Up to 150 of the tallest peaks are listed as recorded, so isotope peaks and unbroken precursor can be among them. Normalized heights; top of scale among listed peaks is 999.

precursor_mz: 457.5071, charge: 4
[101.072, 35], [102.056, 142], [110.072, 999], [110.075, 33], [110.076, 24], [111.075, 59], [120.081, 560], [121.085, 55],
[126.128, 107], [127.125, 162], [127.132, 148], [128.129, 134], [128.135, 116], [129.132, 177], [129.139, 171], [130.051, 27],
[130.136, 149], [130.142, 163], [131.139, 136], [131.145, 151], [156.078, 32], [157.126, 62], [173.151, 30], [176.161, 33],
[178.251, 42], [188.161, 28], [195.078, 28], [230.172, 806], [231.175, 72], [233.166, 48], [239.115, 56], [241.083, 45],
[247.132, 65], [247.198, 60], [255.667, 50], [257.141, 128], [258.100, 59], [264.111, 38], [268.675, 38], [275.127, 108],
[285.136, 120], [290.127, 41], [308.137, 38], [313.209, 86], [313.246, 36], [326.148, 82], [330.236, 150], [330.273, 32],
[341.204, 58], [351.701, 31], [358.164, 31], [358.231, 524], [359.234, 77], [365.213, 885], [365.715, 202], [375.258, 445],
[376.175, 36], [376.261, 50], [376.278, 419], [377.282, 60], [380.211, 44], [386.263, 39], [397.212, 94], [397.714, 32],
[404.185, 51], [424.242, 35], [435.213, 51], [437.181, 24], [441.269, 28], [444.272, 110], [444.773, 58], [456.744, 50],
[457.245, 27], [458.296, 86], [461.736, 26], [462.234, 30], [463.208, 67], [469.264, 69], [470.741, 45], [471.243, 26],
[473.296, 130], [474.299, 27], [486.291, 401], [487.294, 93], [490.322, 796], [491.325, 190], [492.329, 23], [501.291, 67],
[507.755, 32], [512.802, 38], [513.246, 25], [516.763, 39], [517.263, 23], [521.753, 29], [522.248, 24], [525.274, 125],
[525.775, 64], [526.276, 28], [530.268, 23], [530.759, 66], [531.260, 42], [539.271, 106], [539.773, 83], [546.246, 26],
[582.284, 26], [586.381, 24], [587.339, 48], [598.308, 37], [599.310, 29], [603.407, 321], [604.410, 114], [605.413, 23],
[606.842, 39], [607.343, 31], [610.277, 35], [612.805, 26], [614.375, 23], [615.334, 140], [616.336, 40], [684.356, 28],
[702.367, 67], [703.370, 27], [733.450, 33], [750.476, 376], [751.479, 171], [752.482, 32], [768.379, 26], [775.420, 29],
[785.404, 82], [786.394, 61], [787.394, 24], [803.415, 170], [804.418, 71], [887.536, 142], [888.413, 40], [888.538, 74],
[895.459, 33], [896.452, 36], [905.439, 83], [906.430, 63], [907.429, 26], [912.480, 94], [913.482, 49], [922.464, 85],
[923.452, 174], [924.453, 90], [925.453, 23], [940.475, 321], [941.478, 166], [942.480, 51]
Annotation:
y1 +K[TMT6plex] 376.28
y2 +N 490.32
y3 +L 603.41
y4 +F 750.48
y5 +H 887.54
y5(2+) 444.27
y6(2+) +H 512.80
y8(2+) +ST 606.84
b1 +[TMT6plex]-Q 358.23
b2 +Q 486.29
b3 +E 615.33
b4 +S 702.37
b5 +T 803.42
b6 +H 940.48
b6(2+) 470.74
b7(2+) +H 539.27
b8(2+) +F 612.81
y2-NH3 473.30
y3-NH3 586.38
y4-NH3 733.45
b2-NH3 469.26
b3-NH3 598.31
b4-H2O 684.36
b5-H2O 785.40
b5-NH3 786.39
b6-H2O 922.46
b6-NH3 923.45
b6-H2O(2+) 461.74
b7-H2O(2+) 530.27
b7-NH3(2+) 530.76
a1 330.24
a3 587.34
a5 775.42
a6 912.48
internal TH 239.12
internal HH-CO 247.13
internal HF-CO 257.14
internal HH 275.13
internal HF 285.14
internal STH-H2O 308.14
internal STH 326.15
internal THH-H2O 358.16
internal THH 376.18
internal STHH 463.21
immonium Q 101.07
immonium E 102.06
immonium H 110.07
immonium F 120.08
intact tag 230.17
tag reporter 126.13
tag reporter 127.13
tag reporter 127.13
tag reporter 128.13
tag reporter 128.14
tag reporter 129.13
tag reporter 129.14
tag reporter 130.14
tag reporter 130.14
tag reporter 131.14
tag reporter 131.15
immonium H M+1 111.08
immonium F M+1 121.09
intact tag M+1 231.18
b1 M+1 359.23
y1 M+1 377.28
y5(2+) M+1 444.77
b6-H2O(2+) M+1 462.23
b6(2+) M+1 471.24
y2-NH3 M+1 474.30
b2 M+1 487.29
y2 M+1 491.33
y2 M+2 492.33
b7-NH3(2+) M+1 531.26
b7(2+) M+1 539.77
b3-NH3 M+1 599.31
y3 M+1 604.41
y3 M+2 605.41
y8(2+) M+1 607.34
b3 M+1 616.34
b4 M+1 703.37
y4 M+1 751.48
y4 M+2 752.48
b5-NH3 M+1 787.39
b5 M+1 804.42
y5 M+1 888.54
a6 M+1 913.48
b6-NH3 M+1 924.45
b6-NH3 M+2 925.45
b6 M+1 941.48
b6 M+2 942.48
Best candidate: [TMT6plex]-QQESTHHFLNK[TMT6plex]
Chance of being right: 99%
Mods: a TMT 6/10/11-plex tag on the N-terminus and a TMT 6/10/11-plex tag on K11
Chemical formula: C75[13C]8H129N21[15N]2O23
Monoisotopic mass: 1825.9841 Da
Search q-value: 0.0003
From protein: DNA ligase (ligA, B8FP44)
Location: 558-568
Cleavage: one end was not made by the enzyme
Residues whose order the peaks leave open: none

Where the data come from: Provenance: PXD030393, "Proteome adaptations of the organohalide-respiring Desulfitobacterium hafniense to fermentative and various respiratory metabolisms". This sample is of Desulfitobacterium hafniense DCB-2 origin. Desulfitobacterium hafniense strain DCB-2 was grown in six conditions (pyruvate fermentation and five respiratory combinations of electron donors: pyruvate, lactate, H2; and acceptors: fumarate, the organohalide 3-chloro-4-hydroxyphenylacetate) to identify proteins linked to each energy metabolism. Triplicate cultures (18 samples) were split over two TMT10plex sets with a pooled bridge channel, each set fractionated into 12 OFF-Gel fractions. The sample: strain: DCB-2; material: cells; extract: OFF-Gel peptide fraction; fraction: 10. Peptides were generated by digestion with trypsin. Instrument used: Orbitrap Fusion Lumos. Fragmentation used: HCD.